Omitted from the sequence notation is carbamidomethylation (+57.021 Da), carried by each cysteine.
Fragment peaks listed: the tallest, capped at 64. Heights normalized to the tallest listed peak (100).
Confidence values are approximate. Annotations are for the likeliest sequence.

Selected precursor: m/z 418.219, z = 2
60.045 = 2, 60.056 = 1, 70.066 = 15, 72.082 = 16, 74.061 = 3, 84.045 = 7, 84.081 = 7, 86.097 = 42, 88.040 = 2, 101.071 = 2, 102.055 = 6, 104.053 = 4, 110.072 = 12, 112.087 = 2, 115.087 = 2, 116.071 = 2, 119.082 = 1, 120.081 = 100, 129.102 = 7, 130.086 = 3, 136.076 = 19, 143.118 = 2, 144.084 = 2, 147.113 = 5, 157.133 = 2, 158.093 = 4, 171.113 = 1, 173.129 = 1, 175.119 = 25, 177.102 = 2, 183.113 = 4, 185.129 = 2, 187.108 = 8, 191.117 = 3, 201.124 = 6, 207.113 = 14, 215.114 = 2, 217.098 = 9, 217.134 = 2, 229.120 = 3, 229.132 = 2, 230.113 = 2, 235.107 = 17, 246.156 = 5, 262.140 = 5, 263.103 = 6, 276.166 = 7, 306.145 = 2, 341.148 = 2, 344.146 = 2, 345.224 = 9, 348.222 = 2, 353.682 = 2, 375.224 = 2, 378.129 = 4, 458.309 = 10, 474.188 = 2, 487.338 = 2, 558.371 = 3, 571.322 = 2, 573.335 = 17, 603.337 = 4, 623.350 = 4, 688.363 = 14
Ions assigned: 175.119 -> y1 | 246.156 -> y2 | 345.224 -> y3 | 458.309 -> y4 | 573.335 -> y5 | 688.363 -> y6 | 263.103 -> b2 | 378.129 -> b3 | 158.093 -> y1-NH3 | 229.132 -> y2-NH3 | 235.107 -> a2 | 143.118 -> int. VA-CO | 171.113 -> int. VA | 201.124 -> int. DL-CO | 229.120 -> int. DL | 344.146 -> int. DDL | 72.082 -> imm(V) | 86.097 -> imm(L/I) | 88.040 -> imm(D) | 112.087 -> imm(R-NH3) | 120.081 -> imm(F)
Putative IDs:
#1 FDDLVAR (99%)
Modified residues: none; Molecular formula: C37H58N10O12; Calculated mass: 834.4236 Da; Share of listed intensity explained: 61%; Bonds covered: 6 of 6; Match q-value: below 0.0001; Protein: Non-ribosomal peptide synthetase/polyketide synthase (MXAN_3779, Q1D5W2); Location: 2479-2485; Taxon: Myxococcus xanthus; Measured neutral mass: 834.423 Da

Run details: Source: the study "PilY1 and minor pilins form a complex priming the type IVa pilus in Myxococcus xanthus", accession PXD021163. This one is from Myxococcus xanthus DK 1622. Sample details: strain: DK1622 derivative. Digest: trypsin. What were the spectra measured on? Q Exactive.